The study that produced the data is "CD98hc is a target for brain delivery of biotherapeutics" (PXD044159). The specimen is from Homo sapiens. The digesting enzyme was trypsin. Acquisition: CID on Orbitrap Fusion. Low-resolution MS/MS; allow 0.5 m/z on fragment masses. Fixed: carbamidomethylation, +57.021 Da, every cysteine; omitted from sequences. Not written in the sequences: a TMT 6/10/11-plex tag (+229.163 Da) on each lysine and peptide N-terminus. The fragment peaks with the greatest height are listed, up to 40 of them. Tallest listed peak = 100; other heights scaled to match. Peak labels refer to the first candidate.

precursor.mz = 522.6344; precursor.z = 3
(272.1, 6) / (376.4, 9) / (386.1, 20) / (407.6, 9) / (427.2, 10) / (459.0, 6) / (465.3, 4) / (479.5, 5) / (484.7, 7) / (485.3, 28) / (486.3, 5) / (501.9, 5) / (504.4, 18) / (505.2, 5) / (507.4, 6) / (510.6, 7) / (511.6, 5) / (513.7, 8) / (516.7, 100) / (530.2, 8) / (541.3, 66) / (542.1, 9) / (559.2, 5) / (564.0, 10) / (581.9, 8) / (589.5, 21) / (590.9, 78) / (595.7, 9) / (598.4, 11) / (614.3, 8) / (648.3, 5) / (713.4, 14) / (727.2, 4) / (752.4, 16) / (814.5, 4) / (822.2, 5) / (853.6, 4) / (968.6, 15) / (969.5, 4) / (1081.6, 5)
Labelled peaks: [(272.1, "y2"), (386.1, "y3"), (485.3, "y4"), (598.4, "y5"), (713.4, "y6"), (814.5, "y7"), (407.6, "y7²⁺"), (589.5, "b3"), (752.4, "b4"), (853.6, "b5"), (427.2, "b5²⁺"), (968.6, "b6"), (1081.6, "b7"), (541.3, "b7²⁺"), (590.9, "b8²⁺"), (581.9, "b8-H2O²⁺"), (516.7, "precursor-H2O³⁺"), (486.3, "y4 isotope"), (969.5, "b6 isotope")]
Sequence: VLFYTDLVNPR (confidence 99%)
Calculated monoisotopic mass: 1564.8816 Da | Precursor mass error: -0.2 ppm | Intensity explained: 74% | Backbone bonds with an ion: 7 of 10 | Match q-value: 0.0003 | Source protein: Nidogen-2 (NID2, Q14112) | Position in protein: 1222-1232 | Taxon: Homo sapiens | Precursor neutral mass: 1564.881 Da | Order not fixed by the main ion series: V1-F3, P10-R11